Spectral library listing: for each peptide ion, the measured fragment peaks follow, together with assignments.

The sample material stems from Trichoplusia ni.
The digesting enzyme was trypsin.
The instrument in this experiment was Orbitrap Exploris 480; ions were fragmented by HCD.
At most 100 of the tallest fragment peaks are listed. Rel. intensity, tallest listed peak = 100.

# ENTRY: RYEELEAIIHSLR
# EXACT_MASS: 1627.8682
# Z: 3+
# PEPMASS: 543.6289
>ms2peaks
120.081; 1
130.051; 2
157.109; 2 y1-H2O
157.135; 4 int(AI-CO)
158.094; 2 y1-NH3
166.062; 4
173.130; 2 int(SL-CO)
175.120; 17 y1
185.130; 2 int(AI)
199.182; 3 int(II-CO)
201.088; 1 int(EA)
201.125; 2 int(SL)
215.140; 1 int(EL-CO)
223.157; 1 int(IH-CO)
225.099; 5 int(HS)
227.176; 1 int(II)
234.126; 2
243.136; 2 int(EL)
247.647; 4 y4-H2O++
251.152; 6 int(IH)
256.652; 46 y4++
271.178; 1 y2-NH3
288.205; 4 y2
304.189; 2 y5-H2O++
313.194; 18 y5++
320.174; 2 b2
338.185; 3 int(IHS)
346.176; 3 b5++
355.211; 1
358.210; 2 y3-NH3
369.736; 6 y6++
375.237; 40 y3
405.256; 5 y7++
410.698; 5 b6++
446.217; 3 b7++
449.218; 7 b3
452.265; 2
477.260; 2
494.286; 3 y4-H2O
495.270; 7 y4-NH3
502.760; 1 b8++
512.297; 100 y4
537.631; 2 precursor-H2O+++
537.963; 3 precursor-NH3+++
550.263; 5 a4
561.235; 2 b4-NH3
578.261; 40 b4
607.372; 3 y5-H2O
608.356; 3 y5-NH3
625.382; 80 y5
627.830; 1 b10++
635.367; 1
663.350; 6 a5
673.334; 1 b5-H2O
674.331; 1
691.346; 34 b5
721.440; 1 y6-NH3
738.468; 23 y6
792.396; 8 a6
792.478; 1 y7-NH3
803.364; 3 b6-NH3
809.505; 22 y7
820.389; 64 b6
863.430; 16 a7
873.417; 2 b7-H2O
874.408; 4 b7-NH3
891.426; 76 b7
920.536; 1 y8-H2O
938.549; 10 y8
960.491; 1
976.516; 21 a8
977.404; 1
987.490; 2 b8-NH3
1004.511; 39 b8
1089.600; 6 a9
1100.584; 1
1117.596; 10 b9
Conf.: 99%

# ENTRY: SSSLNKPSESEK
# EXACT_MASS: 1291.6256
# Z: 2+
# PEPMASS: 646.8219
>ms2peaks
129.103; 33 y1-H2O
130.087; 20 y1-NH3
130.172; 10
143.438; 10
147.078; 13 a2
147.114; 23 y1
175.073; 17 b2
226.084; 15
226.120; 11
243.147; 18 int(NK)
244.094; 43 b3-H2O
275.437; 9
339.204; 9
363.191; 14 y3
519.881; 9
534.142; 9
559.792; 26 y10++
563.075; 10
579.262; 12 y5
603.308; 11 y11++
658.313; 14 y6-H2O
676.319; 100 y6
755.373; 11
804.418; 34 y7
918.462; 38 y8
1031.542; 12 y9
1046.077; 10
Conf.: 99%

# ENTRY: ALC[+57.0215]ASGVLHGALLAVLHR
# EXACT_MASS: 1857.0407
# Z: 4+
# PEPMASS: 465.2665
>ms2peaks
133.044; 48 Imm-C(cam)
141.067; 7
149.369; 5
157.135; 100 a2
162.673; 4
173.950; 4
175.120; 26 y1
185.130; 20 b2
187.055; 10
204.081; 36 int(C[+57.0215]A-CO)
232.077; 16 int(C[+57.0215]A)
251.152; 7 int(LH)
262.670; 9 y4++
295.154; 7 y2-NH3
298.189; 7 y5++
301.099; 4
312.181; 19 y2
342.205; 4
379.212; 6 int(LHGA)
392.794; 4
425.264; 44 y3
427.204; 7
483.749; 8 b10++
494.276; 8
524.332; 26 y4
526.293; 5
540.295; 6
543.832; 25 y10++
552.648; 5
582.088; 4
595.371; 41 y5
600.883; 6
622.335; 8
678.425; 9 y13++
708.457; 24 y6
721.938; 25 y14++
735.420; 11
806.456; 11
821.540; 7 y7
822.547; 8
853.407; 6
892.578; 9 y8
907.564; 5
919.540; 8
949.598; 44 y9
966.492; 9 b10
1080.586; 5
1086.664; 14 y10
1146.003; 5
1150.591; 4
1199.752; 7 y11
1203.714; 4
1229.222; 5
Conf.: 99%

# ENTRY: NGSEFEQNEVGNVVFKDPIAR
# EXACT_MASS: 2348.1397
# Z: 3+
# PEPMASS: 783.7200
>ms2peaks
120.082; 21 Imm-F
127.051; 7 int(GS-H2O)
129.103; 6
144.078; 11 a2
145.062; 3 int(GS)
155.046; 4 b2-NH3
172.073; 31 b2
175.120; 12 y1
189.088; 2 int(SE-CO)
196.073; 2
199.073; 6 int(SE-H2O)
214.083; 2
217.083; 8 int(SE)
224.068; 6
225.052; 2
226.083; 4 int(NE-H2O)
231.113; 5 a3
240.100; 4 int(EQ-H2O)
241.095; 23 b3-H2O
242.079; 7 b3-NH3
243.110; 3 int(QN)
244.094; 9 int(NE)
246.157; 4 y2
249.125; 7 int(EF-CO)
256.094; 5 int(GSE-H2O)
258.110; 3 int(EQ)
259.106; 13 b3
271.142; 5 int(VGN)
274.104; 3 int(GSE)
276.172; 2 int(FK)
277.120; 9 int(EF)
284.090; 2
325.116; 2
343.164; 4 int(NEV)
352.127; 3
353.111; 9
354.142; 4 int(EQN-H2O)
355.126; 5
361.153; 2
364.152; 3 int(SEF)
370.138; 12 b4-H2O
370.211; 3 int(VGNV)
371.117; 5
372.154; 6 int(EQN)
388.149; 9 b4
405.179; 4 int(FEQ)
423.748; 2 y7++
439.268; 3 y4-NH3
456.296; 100 y4
472.185; 3
473.283; 4 y8++
483.187; 3
490.195; 2
500.180; 3
501.201; 3 int(EQNE)
517.207; 2 b5-H2O
518.199; 3
522.816; 3 y9++
571.324; 19 y5
608.350; 16 y11++
648.267; 4
657.885; 10 y12++
699.420; 17 y6
713.404; 3 y13-H2O++
722.407; 7 y13++
724.331; 4
760.407; 3
771.415; 3
779.428; 16 y14++
826.435; 2
834.454; 5 y15-H2O++
834.947; 14 y15-NH3++
843.457; 11 y15++
843.958; 14 y15++ isotope
846.489; 39 y7
890.458; 4
898.972; 5 y16-H2O++
899.472; 9 y16-NH3++
907.980; 12 y16++
945.558; 35 y8
973.501; 3
981.513; 10 y17++
982.016; 15 y17++ isotope
1037.527; 3 y18-NH3++
1044.627; 8 y9
1046.034; 4 y18++
1046.529; 6 y18++ isotope
1090.052; 3
1102.560; 2
1124.059; 2
1158.672; 7 y10
1198.672; 5 y11-NH3
1213.601; 3
1215.693; 38 y11
1314.762; 15 y12
1359.668; 3
1443.806; 3 y13
1444.811; 4 y13 isotope
1506.729; 3
1557.847; 5 y14
Conf.: 99%

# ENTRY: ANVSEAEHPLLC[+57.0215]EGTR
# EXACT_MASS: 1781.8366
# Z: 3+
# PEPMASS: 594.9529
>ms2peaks
120.081; 15
129.103; 100
130.087; 7
136.077; 10
141.067; 4
147.114; 8
169.062; 7 b2-NH3
175.120; 4 y1
186.088; 14 b2
186.125; 4
220.845; 2
233.130; 20
240.135; 3
244.130; 3
261.124; 4
261.713; 2
262.141; 13
275.083; 4
295.407; 2
338.150; 3
351.390; 3
397.147; 3
421.157; 5
483.382; 3
521.224; 4
526.231; 4
541.781; 5 y9++
554.223; 3
556.321; 3
622.265; 3 y5
641.817; 4 y11++
702.282; 12
749.858; 9 y13++
756.254; 4
773.321; 4
777.299; 3
785.829; 3
797.300; 4
799.393; 4 y14++
848.445; 4
873.819; 4
902.354; 4
913.857; 3
922.861; 6
945.488; 27 y8
1004.393; 8
1017.379; 7
1162.448; 5
1180.449; 7
1187.440; 3
1423.559; 3
1570.652; 4
1596.071; 3
Conf.: 99%

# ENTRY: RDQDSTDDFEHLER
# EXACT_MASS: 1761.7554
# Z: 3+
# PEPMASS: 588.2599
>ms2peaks
120.082; 100 Imm-F
129.103; 11
130.087; 5
147.114; 5
158.094; 3 y1-NH3
175.120; 37 y1
189.089; 3 int(ST)
212.105; 5
217.084; 5 int(TD)
221.104; 4
223.157; 5 int(HL-CO)
231.063; 4 int(DD)
235.110; 6
244.095; 8 int(DQ)
244.168; 7
249.100; 6 int(EH-H2O)
249.125; 3 int(FE-CO)
251.152; 7 int(HL)
258.117; 3 b4++
267.111; 5 int(EH)
272.138; 9 b2
277.122; 3 int(FE)
277.658; 52 y4++
278.632; 3
286.106; 3
287.137; 3 y2-NH3
292.628; 5 b5-H2O++
304.163; 26 y2
325.140; 4
332.111; 5 int(TDD)
333.175; 13 y5-H2O++
334.146; 7
342.180; 6 y5++
343.151; 5 b6-H2O++
362.185; 4 int(EHL-H2O)
380.196; 3 int(EHL)
391.657; 4
397.705; 5
398.202; 4
400.196; 12 b3
401.166; 4
414.179; 3 int(FEH)
415.715; 17 y6++
417.249; 50 y3
426.203; 5
435.001; 3
449.172; 3
464.222; 4 y7-H2O++
473.228; 18 y7++
498.199; 8 b4-NH3
515.225; 58 b4
524.251; 3
530.745; 3 y8++
537.282; 7 y4-NH3
549.977; 6
554.308; 90 y4
572.308; 12
576.256; 5
576.920; 3
579.786; 6
582.260; 16 precursor-H2O+++
583.323; 5
584.247; 13 b5-H2O
602.258; 26 b5
639.194; 3
655.396; 13
659.285; 3
665.279; 3
665.342; 12 y5-H2O
673.771; 6 b11++
674.274; 8 b11++ isotope
675.313; 4 a6
683.352; 54 y5
685.297; 5 b6-H2O
703.307; 10 b6
711.385; 9
746.355; 5
750.909; 4
794.834; 3 b13++
796.482; 3
801.311; 7 b7-NH3
808.927; 5
818.334; 35 b7
830.419; 19 y6
861.378; 5
915.353; 5 b8-H2O
916.342; 10 b8-NH3
929.425; 3
933.361; 99 b8
945.450; 18 y7
1047.489; 9
1060.476; 13 y8
1080.438; 12 b9
1161.535; 5 y9
1162.519; 4
1181.479; 9 a10
1191.455; 3 b10-H2O
1193.448; 3
1209.473; 22 b10
1549.697; 3
Conf.: 99%